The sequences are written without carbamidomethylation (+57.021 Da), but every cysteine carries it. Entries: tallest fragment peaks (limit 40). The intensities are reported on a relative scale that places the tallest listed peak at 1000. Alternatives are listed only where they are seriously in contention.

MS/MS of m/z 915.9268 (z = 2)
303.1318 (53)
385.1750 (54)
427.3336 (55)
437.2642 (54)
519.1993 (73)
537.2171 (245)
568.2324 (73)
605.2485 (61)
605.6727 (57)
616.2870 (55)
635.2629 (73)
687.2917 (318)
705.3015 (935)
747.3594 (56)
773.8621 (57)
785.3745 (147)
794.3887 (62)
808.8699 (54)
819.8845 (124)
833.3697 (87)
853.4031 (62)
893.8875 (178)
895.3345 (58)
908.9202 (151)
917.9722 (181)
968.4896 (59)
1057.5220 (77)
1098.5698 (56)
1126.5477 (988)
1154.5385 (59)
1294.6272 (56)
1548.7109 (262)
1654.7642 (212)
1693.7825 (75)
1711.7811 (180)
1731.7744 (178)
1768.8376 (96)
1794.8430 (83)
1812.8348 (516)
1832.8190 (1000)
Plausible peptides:
- YVLTGRYDSAPATDGSGT - 0.90
PTMs: none | Bond coverage: 5 of 17 | Protein's organism: Streptomyces avidinii | Measured neutral mass: 1829.839 Da | Specificity: one end was not made by the enzyme
Explained peaks: {"y6+": 537.2171, "y8+": 705.3015, "b8+": 968.4896, "b10+": 1126.5477, "b12+": 1294.6272, "b16+": 1654.7642, "b17+": 1711.7811, "y4-H2O+": 303.1318, "y6-H2O+": 519.1993, "y8-H2O+": 687.2917, "b17-H2O+": 1693.7825}

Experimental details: The study's record names Saccharomyces cerevisiae and Escherichia coli str. K-12 substr. W3110. The protease here was trypsin. Instrument used: Bruker Daltonics timsTOF series.